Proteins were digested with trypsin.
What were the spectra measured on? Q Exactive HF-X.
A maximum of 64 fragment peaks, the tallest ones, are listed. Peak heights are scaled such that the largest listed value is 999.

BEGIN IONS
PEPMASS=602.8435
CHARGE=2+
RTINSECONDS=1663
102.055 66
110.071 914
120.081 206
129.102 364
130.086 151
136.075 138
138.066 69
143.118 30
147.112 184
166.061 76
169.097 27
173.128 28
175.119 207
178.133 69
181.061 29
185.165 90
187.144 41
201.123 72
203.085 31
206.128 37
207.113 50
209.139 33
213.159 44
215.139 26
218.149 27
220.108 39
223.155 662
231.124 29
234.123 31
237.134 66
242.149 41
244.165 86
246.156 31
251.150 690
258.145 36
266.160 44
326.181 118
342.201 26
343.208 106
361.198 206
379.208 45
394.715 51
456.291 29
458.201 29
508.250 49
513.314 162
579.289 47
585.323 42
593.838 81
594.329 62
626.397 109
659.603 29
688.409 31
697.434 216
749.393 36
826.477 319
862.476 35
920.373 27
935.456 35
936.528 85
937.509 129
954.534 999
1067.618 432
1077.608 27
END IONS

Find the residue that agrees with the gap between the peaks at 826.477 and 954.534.
The gap amounts to 128.057; the matching residue is glutamine (Q) at residue mass 128.059.

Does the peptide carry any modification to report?
Negative.

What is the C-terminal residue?
That is arginine (R).

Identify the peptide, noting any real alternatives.
1. HLQEALGLPAR, probability 99%

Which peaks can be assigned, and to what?
102.055 imm E
110.071 imm H
169.097 internal-PA
175.119 y1
223.155 a2
242.149 internal-LQ
246.156 y2
251.150 b2
326.181 y3-17
343.208 y3
361.198 b3-18
379.208 b3
456.291 y4
508.250 b4
513.314 y5
579.289 b5
593.838 parent-18^2
594.329 parent-17^2
626.397 y6
697.434 y7
749.393 b7
826.477 y8
862.476 b8
936.528 y9-18
937.509 y9-17
954.534 y9
1067.618 y10

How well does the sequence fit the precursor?
The computed m/z is 602.8435; the error is therefore 0.0 ppm.

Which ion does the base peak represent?
That peak, m/z 954.534, is y9: the last 9 residues (QEALGLPAR), charge 1+.

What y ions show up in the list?
y1, y2, y3, y4, y5, y6, y7, y8, y9 and y10.